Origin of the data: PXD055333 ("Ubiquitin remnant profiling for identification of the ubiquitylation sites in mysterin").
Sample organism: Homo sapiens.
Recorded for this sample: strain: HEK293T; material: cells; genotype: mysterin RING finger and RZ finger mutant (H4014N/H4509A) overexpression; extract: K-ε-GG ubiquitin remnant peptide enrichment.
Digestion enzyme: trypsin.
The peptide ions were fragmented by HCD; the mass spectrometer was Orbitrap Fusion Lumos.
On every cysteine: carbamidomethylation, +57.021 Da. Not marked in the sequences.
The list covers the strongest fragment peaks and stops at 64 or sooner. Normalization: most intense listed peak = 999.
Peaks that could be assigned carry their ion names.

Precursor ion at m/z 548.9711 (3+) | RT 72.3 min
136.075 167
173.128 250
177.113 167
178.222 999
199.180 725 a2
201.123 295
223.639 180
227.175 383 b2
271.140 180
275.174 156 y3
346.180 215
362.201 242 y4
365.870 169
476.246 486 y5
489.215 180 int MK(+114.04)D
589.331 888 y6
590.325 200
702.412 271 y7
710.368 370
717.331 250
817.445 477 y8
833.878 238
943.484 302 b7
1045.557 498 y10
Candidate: ILMK(+114.04)DIDILNSAGK
Estimated confidence: firm
PTMs: a diglycine remnant of ubiquitin on K4
Chemical formula: C71H125N19O23S
Share of listed intensity explained: 56%
Cleavages seen: 8 of 13
From protein: SWI/SNF-related matrix-associated actin-dependent regulator of chromatin subfamily A member 5 (SMARCA5, O60264)
Protein's organism: Homo sapiens
Observed mass: 1643.891 Da